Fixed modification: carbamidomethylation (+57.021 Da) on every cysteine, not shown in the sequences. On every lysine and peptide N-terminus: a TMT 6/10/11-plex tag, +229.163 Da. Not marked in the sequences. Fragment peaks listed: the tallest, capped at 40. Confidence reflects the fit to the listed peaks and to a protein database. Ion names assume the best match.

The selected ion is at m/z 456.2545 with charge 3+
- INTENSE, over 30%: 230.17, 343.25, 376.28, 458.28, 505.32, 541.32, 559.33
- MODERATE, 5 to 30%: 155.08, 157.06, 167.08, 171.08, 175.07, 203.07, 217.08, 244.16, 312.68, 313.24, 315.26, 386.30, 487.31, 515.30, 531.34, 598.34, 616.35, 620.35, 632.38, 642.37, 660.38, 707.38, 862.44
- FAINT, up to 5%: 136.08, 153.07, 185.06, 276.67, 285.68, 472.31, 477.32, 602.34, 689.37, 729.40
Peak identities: {"376.28": "y1 +K", "505.32": "y2 +E", "620.35": "y3 +D", "707.38": "y4 +S", "343.25": "b1 +I", "458.28": "b2 +N[Deamidated]", "559.33": "b3 +T", "660.38": "b4 +T", "862.44": "b6 +SD", "487.31": "y2-H2O", "244.16": "y2-H2O²⁺", "602.34": "y3-H2O", "689.37": "y4-H2O", "541.32": "b3-H2O", "642.37": "b4-H2O", "729.40": "b5-H2O", "315.26": "a1", "531.34": "a3", "632.38": "a4", "175.07": "internal SD-CO", "185.06": "internal SD-H2O", "203.07": "internal SD", "217.08": "internal N[Deamidated]T", "230.17": "whole tag"}
Likeliest peptide: IN[Deamidated]TTSDEK, probability 99%
Modifications: deamidation on N2
Monoisotopic mass: 1365.7393 Da
Taxon: Mus musculus
Measured neutral mass: 1365.742 Da
Order not fixed by the main ion series: none

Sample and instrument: Sampled organism(s): Mus musculus. The sample: strain: C57BL/6J; material: pancreatic islets.